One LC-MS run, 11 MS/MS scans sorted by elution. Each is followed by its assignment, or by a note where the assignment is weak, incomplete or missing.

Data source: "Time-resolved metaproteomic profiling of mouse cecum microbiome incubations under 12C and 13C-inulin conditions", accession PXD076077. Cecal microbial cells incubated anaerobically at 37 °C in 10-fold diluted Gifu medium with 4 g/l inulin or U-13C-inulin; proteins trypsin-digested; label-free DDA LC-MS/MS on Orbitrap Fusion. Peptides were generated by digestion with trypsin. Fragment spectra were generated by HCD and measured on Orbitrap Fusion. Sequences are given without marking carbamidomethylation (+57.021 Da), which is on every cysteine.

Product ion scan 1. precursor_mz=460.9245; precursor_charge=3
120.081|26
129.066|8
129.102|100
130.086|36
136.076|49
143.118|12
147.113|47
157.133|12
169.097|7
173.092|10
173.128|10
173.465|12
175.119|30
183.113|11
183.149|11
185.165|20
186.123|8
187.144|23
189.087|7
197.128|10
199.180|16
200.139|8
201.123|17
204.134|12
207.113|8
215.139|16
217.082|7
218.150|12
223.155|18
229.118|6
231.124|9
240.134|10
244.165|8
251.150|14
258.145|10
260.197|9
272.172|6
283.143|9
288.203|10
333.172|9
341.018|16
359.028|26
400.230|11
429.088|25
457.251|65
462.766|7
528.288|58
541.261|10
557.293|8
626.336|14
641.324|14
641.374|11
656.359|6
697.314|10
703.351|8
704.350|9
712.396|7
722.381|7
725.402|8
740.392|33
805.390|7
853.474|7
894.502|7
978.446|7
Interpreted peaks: y1 +R (175.119), y5 (626.336), y6 +V (725.402), b5 (557.293), b6 +V (656.359)
Rank 1: KDDVVVVTVNHR [leaning, 65%] or AANRVNVSIHTAK [doubtful, 15%]

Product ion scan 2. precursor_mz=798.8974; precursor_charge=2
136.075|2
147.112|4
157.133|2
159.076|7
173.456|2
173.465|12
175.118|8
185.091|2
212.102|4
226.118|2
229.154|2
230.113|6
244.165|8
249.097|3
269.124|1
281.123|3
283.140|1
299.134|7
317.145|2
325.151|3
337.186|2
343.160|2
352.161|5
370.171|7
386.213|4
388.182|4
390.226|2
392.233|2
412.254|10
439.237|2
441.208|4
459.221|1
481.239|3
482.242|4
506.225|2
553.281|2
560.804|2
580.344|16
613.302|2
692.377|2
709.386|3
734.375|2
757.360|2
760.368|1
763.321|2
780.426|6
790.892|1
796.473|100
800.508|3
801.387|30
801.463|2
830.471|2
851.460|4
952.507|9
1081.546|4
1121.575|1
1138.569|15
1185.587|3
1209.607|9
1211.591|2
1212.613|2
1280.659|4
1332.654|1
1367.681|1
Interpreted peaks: -
Rank 1: unidentified

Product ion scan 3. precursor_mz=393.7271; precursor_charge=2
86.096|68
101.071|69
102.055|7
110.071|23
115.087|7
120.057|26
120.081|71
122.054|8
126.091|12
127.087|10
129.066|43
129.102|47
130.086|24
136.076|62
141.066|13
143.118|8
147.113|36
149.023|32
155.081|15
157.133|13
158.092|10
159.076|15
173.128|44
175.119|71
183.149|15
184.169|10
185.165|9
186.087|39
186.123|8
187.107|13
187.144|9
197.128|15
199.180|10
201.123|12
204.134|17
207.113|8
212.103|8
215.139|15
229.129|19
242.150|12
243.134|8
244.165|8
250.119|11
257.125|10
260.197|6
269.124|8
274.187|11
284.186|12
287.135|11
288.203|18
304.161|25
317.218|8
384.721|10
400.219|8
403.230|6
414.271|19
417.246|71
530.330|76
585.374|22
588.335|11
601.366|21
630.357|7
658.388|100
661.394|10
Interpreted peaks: y1 +R (175.119), y2 +E (304.161), y3 +L (417.246), y4 +L (530.330), y5 +A (601.366), y6 +G (658.388), b2 +GA (129.066), b3 +G (186.087), b4 +A (257.125), y2-NH3 (287.135), y3-NH3 (400.219), a2 (101.071), a3 (158.092), a4 (229.129), precursor-H2O++ (384.721), LE-CO internal (215.139), GAL internal (242.150), LE internal (243.134), imm. L/I (86.096), imm. E (102.055)
Rank 1: GAGALLER [fairly confident, 90%]

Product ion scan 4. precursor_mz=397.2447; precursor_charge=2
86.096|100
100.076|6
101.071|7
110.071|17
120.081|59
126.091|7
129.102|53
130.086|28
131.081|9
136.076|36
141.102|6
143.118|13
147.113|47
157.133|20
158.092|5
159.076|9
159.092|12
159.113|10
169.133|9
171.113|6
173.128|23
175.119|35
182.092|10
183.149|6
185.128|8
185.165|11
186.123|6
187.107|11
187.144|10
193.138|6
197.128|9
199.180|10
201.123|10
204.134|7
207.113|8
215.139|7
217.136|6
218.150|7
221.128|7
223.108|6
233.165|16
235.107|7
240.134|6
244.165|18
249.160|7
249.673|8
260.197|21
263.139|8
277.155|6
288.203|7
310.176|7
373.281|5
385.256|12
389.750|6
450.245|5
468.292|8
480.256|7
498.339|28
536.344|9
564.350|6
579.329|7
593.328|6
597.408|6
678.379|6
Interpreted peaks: y1 +K (147.113), y2 +L (260.197), y3 +I (373.281), y4 +Y (536.344), b2 +AS (159.076), y1-H2O (129.102), y1-NH3 (130.086), b3-H2O (240.134), a2 (131.081), imm. L/I (86.096), imm. Y (136.076)
Rank 1: ASVYILK [leaning, 80%]

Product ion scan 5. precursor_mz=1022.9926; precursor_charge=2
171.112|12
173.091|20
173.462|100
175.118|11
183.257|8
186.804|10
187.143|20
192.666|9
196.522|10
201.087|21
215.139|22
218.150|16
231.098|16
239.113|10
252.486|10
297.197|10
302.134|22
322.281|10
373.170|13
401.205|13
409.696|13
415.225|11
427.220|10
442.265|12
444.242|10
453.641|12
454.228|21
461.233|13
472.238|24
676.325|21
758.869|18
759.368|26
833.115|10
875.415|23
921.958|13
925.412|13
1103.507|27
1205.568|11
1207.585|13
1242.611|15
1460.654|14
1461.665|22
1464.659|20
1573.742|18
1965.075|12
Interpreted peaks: y2 +AK (218.150), y4 +NE (461.233), y6 +TN (676.325), y8 +AQ (875.415), y10 +NN (1103.507), y13 +DEI (1460.654), y14 +I (1573.742), b2 +VA (171.112), b4 +TE (401.205), b5 +A (472.238), b5-H2O (454.228), a5 (444.242), ATE internal (302.134), ATEA internal (373.170), y13 isotope (1461.665)
Rank 1: VATEAIDEINNAQTNNEAK [confident, 99%]

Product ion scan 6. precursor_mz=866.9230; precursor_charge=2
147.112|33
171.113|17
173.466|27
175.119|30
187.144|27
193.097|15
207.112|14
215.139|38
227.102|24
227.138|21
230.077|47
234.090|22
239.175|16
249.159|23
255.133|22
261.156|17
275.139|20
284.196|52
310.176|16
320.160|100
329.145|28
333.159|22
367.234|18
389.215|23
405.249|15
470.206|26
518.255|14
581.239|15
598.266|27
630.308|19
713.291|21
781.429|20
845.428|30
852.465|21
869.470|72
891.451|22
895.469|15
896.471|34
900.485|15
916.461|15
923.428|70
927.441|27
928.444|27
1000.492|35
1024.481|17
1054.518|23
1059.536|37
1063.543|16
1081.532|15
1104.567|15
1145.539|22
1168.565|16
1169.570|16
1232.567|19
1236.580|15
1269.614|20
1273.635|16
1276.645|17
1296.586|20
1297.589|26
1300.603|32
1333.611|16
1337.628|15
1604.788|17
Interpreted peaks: -
Rank 1: unassigned

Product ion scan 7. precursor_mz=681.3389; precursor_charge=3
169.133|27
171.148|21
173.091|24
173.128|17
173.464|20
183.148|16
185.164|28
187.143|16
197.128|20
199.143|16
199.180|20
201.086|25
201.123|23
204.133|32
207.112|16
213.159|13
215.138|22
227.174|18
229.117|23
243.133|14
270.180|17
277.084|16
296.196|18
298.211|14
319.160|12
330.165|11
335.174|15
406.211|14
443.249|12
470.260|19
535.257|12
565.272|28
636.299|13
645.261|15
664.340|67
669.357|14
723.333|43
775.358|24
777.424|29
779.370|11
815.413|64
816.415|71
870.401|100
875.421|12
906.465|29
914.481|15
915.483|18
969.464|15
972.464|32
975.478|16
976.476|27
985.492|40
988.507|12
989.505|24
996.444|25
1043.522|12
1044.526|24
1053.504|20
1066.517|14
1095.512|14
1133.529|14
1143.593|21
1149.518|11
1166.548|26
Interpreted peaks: -
Rank 1: unknown
Part of the spectrum fits: HGLEQVIEM[Oxidation]PLNADEQAK, 3+, precursor 680.00. Ions: b5 (565.272), b6 (664.340), y7 (775.358), b7 (777.424), b8 (906.465), y9 (985.492), b9 (1053.504)

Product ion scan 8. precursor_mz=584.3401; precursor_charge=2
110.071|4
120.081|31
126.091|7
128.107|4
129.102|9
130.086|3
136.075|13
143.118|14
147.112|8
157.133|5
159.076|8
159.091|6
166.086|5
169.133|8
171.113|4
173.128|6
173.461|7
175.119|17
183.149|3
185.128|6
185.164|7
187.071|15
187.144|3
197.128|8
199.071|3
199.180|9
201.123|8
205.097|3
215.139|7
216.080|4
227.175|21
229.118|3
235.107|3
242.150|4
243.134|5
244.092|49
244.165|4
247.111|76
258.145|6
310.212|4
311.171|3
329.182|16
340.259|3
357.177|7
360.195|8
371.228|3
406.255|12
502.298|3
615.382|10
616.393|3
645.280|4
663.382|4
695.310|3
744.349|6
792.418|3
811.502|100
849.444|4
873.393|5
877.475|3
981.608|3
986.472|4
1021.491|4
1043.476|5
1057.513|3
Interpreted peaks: y1 +R (175.119), y4 +VID (502.298), y5 +I (615.382), y7 +PV (811.502), y7++ (406.255), y9 +GI (981.608), b2 +DA (187.071), b3 +G (244.092), b4 +I (357.177), a2 (159.076), a4 (329.182), AGI internal (242.150), IPV internal (310.212)
Rank 1: DAGIPVIVIDR [fairly confident, 85%]

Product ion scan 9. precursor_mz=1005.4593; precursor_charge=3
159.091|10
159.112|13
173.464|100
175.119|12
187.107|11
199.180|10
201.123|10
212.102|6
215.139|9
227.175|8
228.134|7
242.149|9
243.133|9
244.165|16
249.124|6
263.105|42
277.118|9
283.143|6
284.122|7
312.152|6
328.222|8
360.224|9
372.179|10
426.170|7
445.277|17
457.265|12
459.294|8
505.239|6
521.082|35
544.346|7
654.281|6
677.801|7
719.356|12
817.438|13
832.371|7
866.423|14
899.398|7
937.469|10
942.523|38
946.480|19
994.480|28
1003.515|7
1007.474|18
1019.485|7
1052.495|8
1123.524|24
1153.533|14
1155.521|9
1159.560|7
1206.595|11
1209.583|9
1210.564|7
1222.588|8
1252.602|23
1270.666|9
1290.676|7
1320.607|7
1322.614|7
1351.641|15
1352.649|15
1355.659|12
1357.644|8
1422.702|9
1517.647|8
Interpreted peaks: y2 +PK (244.165), y7 (719.356), y8 +F (866.423), y9 +A (937.469), y10 +G (994.480), y11 +E (1123.524), y12 +V (1222.588), y13 +E (1351.641), b16++ (832.371), b3-H2O (284.122), y13 isotope (1352.649)
Rank 1: TAEGSNLHTGAENAYFEVEGAFTGETSPK [fairly confident, 90%]

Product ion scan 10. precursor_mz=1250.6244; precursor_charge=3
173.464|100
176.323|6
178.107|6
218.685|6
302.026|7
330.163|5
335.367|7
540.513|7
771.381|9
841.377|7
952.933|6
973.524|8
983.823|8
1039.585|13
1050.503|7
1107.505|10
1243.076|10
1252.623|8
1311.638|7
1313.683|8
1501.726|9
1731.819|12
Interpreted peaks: -
Rank 1: no reliable match

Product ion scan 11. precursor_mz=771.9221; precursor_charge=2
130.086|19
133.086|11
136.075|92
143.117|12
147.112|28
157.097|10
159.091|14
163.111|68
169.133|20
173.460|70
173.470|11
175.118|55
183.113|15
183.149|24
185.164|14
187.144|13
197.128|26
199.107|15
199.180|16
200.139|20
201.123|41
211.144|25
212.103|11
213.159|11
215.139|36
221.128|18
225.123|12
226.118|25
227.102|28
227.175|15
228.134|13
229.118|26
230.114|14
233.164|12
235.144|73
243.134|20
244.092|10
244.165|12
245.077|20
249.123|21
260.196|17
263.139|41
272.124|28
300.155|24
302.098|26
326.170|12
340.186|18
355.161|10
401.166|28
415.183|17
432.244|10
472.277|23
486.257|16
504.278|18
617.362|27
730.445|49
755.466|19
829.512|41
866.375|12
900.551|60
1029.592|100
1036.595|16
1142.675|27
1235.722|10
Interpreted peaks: y1 +R (175.118), y4 +TLD (504.278), y5 +L (617.362), y6 +I (730.445), y7 +V (829.512), y8 +A (900.551), y9 +E (1029.592), y10 +I (1142.675), b2 +VG (157.097), b3 +D (272.124), b4 +E (401.166), EAV internal (300.155), GDE internal (302.098), GDEI internal (415.183)
Rank 1: VGDEIEAVILTLDR [confident, 99%]